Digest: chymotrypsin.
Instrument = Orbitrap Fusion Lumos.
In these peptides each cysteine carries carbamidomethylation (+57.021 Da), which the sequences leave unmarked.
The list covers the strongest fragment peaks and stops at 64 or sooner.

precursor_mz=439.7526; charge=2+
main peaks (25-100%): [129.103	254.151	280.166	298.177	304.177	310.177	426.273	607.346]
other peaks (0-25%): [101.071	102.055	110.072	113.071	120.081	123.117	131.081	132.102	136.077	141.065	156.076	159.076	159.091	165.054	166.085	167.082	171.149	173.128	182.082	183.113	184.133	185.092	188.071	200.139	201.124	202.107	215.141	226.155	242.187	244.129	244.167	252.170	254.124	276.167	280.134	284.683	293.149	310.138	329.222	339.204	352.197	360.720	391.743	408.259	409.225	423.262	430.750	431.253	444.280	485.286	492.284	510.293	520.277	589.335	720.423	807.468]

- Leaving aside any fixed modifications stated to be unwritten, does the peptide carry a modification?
  Modifications to report: none.

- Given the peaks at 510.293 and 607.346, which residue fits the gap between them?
  The peaks are 97.053 apart, matching proline (P) with residue mass 97.053.

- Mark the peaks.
  131.081 -> a2, 136.077 -> immonium Y, 141.065 -> b2-H2O, 159.076 -> b2, 167.082 -> internal PS-H2O, 173.128 -> internal SI-CO, 182.082 -> y1, 183.113 -> internal SI-H2O, 185.092 -> internal PS, 201.124 -> internal SI, 242.187 -> internal IK, 244.167 -> a3, 254.151 -> b3-H2O, 280.166 -> internal SIP-H2O, 293.149 -> y2-NH3, 298.177 -> internal SIP, 304.177 -> y5^2+, 310.177 -> y2, 329.222 -> internal SIK, 360.720 -> y6^2+, 423.262 -> y3, 426.273 -> internal PSIK, 430.750 -> precursor-H2O^2+, 492.284 -> y4-H2O, 510.293 -> y4, 589.335 -> y5-H2O, 607.346 -> y5, 807.468 -> y7

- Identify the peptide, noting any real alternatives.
  1) ASIPSIKY, 99%